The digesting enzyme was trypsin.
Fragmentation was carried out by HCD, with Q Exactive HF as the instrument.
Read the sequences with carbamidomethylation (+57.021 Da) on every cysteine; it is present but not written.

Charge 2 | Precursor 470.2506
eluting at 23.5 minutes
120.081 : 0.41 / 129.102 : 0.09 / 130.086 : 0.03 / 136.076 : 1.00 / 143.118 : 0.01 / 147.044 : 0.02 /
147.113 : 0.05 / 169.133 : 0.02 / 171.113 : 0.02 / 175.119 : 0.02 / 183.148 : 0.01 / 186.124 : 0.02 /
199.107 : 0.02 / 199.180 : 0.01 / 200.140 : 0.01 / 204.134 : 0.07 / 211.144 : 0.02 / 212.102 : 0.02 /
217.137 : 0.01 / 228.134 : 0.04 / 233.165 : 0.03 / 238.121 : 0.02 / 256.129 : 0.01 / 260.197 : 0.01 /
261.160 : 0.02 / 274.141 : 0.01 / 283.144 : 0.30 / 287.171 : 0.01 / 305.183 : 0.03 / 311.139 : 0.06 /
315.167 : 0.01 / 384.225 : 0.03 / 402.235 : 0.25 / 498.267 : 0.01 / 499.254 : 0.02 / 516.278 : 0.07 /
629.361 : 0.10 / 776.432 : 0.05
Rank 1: YFINPTGK (almost certain)
Precursor error: +0.5 ppm
Explained intensity: 94%
Cleavages seen: 7 of 7
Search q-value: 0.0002
Precursor neutral mass: 938.487 Da
Order taken from the database: none
Peak identities:
ion	m/z
y1	147.113
y2	204.134
y3	305.183
y4	402.235
y5	516.278
y6	629.361
y7	776.432
b2	311.139
y1-H2O	129.102
y1-NH3	130.086
y2-H2O	186.124
y3-H2O	287.171
y4-H2O	384.225
y5-H2O	498.267
y5-NH3	499.254
a2	283.144
int. PT-CO	171.113
int. PT	199.107
int. IN-CO	200.140
int. NP	212.102
int. IN	228.134
int. FI-CO	233.165
int. PTG-H2O	238.121
int. PTG	256.129
int. FI	261.160
Imm-F	120.081
Imm-Y	136.076